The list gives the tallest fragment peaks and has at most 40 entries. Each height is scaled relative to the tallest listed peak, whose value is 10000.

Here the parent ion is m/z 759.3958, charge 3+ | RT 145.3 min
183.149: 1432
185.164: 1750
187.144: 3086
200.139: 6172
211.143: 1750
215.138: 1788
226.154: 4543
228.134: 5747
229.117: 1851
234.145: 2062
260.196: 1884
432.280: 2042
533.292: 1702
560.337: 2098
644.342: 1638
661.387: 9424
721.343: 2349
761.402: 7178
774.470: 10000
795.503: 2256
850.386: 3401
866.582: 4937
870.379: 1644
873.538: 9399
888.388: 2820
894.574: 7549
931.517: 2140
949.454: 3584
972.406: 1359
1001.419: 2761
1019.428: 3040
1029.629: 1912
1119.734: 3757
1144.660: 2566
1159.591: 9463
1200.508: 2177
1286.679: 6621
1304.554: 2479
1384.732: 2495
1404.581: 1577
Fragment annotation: 260.20: y2 +IK, 432.28: y4 +TA, 560.34: y5 +Q, 661.39: y6 +T, 774.47: y7 +L, 873.54: y8 +V, 1029.63: y10 +GV, 1144.66: y11 +D, 888.39: b9, 1019.43: b10 +M, 1304.55: b13 +IDG, 870.38: b9-H2O, 1001.42: b10-H2O
Possible identities:
1. VGGTIDDTEMIDGVVLTQTAIK - firm
Mods: none | Molecular formula: C97H166N24O36S | Calculated mass: 2275.1617 Da | Error: +1.7 ppm | Backbone bonds with an ion: 11 of 21 | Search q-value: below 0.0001 | Protein match: T-complex protein 1 subunit delta (CCT4, P39078) | Protein positions: 200-221 | Organism: Saccharomyces cerevisiae | Order not shown by the fragments: V1-E9, T19-A20, I21-K22

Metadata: Sample origin: Saccharomyces cerevisiae. Conditions of this sample: material: whole cell lysate, affinity pulldown eluate; medium: YPD; time: mid-exponential phase. The protease used was trypsin. For these measurements the instrument was Q Exactive.